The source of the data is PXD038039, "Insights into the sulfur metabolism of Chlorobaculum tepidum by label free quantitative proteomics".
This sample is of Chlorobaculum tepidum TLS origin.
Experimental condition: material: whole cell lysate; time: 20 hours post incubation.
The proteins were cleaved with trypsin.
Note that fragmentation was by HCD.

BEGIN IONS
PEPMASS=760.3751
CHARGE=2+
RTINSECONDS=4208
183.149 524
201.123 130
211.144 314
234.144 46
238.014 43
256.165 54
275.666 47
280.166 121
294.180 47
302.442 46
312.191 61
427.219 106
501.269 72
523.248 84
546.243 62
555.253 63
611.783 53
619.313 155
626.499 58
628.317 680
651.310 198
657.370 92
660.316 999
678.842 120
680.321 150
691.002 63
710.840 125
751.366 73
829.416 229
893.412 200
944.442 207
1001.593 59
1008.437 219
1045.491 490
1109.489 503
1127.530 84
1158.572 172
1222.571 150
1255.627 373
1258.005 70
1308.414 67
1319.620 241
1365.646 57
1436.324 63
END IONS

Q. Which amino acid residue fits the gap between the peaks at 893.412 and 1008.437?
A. Difference 115.025, in line with aspartate (D) (residue mass 115.027).

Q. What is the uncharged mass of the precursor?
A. Taking the proton mass 1.00728 off the m/z and then multiplying by 2 gives 1518.736 Da.

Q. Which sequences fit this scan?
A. VTPLTDGDRPM(ox)SSK
Posterior probability: 0.98

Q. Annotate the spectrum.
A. y2 234.144, y8 893.412, y9 1008.437, y10 1109.489, y10++ 555.253, y11 1222.571, y11++ 611.783, y12 1319.620, y12++ 660.316, y13++ 710.840, b2 201.123, y5-CH4SO 501.269, y6-CH4SO 657.370, y8-CH4SO 829.416, y9-CH4SO 944.442, y10-CH4SO 1045.491, y10-CH4SO++ 523.248, y10-H2O++ 546.243, y11-CH4SO 1158.572, y12-CH4SO 1255.627, y12-CH4SO++ 628.317, y12-H2O++ 651.310, y13-CH4SO++ 678.842, b3-H2O 280.166, precursor-H2O++ 751.366, int. PL-CO 183.149, int. PL 211.144, int. TPL-H2O 294.180, int. TPL 312.191, int. PLTD 427.219